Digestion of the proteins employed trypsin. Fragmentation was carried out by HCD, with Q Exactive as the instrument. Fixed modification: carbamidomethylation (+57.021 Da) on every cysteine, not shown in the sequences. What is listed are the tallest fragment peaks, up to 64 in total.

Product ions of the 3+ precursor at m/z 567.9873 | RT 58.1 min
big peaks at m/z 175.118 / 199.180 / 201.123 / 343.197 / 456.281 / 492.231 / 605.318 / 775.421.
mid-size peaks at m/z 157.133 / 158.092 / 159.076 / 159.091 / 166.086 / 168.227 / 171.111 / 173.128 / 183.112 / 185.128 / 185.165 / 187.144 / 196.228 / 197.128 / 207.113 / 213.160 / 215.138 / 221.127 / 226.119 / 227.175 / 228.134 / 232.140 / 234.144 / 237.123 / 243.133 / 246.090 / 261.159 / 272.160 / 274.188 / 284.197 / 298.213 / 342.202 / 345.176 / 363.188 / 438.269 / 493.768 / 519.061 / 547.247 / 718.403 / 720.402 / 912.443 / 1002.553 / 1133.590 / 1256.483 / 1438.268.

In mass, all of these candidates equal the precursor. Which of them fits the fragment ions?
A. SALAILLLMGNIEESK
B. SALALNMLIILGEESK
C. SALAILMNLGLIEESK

Option C: SALAILMNLGLIEESK.

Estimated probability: 99%
Fragment ions: 775.421 y7, 605.318 y5, 492.231 y4, 343.197 b4, 456.281 b5, 234.144 y2, 272.160 b3, 298.213 int(LAI), 159.076 b2, 1002.553 y9, 718.403 y6, 438.269 b5-H2O, 1133.590 y10, 345.176 y3-H2O, 363.188 y3, 284.197 int(LGL)